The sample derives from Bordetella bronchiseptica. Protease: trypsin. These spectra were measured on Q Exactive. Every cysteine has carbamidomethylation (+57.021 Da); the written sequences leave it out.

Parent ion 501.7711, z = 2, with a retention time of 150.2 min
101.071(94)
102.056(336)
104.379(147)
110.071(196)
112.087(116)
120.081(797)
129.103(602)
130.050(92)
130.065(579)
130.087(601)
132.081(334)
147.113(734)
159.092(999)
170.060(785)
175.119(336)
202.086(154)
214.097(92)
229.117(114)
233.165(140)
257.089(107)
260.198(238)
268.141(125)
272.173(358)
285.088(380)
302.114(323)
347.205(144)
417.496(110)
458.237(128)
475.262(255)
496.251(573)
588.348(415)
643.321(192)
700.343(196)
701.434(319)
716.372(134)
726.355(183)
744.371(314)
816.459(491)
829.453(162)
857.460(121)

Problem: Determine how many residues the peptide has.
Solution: The peptide has 8 residues.

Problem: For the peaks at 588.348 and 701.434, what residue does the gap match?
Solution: That is a gap of 113.086, so it matches leucine or isoleucine (L/I) (residue mass 113.084).

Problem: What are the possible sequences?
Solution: WDILQATR (99%)

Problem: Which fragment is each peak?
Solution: 159.092: W immonium, 816.459: y7, 588.348: y5, 175.119: y1, 302.114: b2, 701.434: y6, 475.262: y4, 347.205: y3, 458.237: y4-NH3, 112.087: R-NH3 immonium, 101.071: Q immonium

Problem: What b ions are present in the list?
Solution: b2.